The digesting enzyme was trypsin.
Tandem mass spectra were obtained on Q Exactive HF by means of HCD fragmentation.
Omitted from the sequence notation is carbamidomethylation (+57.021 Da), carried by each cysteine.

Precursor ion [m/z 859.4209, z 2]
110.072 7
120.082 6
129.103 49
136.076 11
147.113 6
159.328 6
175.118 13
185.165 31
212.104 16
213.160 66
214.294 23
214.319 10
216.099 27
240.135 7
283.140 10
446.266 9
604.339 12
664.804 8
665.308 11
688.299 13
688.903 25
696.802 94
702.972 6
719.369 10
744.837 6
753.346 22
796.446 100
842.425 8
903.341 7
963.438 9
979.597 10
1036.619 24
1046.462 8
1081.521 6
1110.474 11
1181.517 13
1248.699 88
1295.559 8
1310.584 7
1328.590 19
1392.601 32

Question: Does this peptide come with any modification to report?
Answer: Yes, record oxidation on M7.

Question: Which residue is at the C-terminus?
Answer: Lysine [K].

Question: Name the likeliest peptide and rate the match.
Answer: VLLPNAM[Oxidation]EDDGTGLEK
How sure: 99%

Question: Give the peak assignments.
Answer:
129.10 → y(1)-H2O
147.11 → y(1)
185.17 → a(2)
212.10 → internal-PN
213.16 → b(2)
216.10 → internal-GTG
446.27 → y(4)
604.34 → y(6)
688.30 → y(13)-NH3^2
696.80 → y(13)^2
719.37 → y(7)
744.84 → y(14)-NH3^2
753.35 → y(14)^2
963.44 → y(9)
1110.47 → y(10)
1181.52 → y(11)
1295.56 → y(12)
1392.60 → y(13)

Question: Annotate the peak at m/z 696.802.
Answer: Ion: y(13)^2. m/z: 696.802. Corresponds to the last 13 residues (PNAMEDDGTGLEK), charge 2+.

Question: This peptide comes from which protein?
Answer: Serpin B6 (serpinb1l3, Q7T309), residues 231 to 246.

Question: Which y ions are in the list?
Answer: y1, y4, y6, y7, y9, y10, y11, y12, y13 and y14.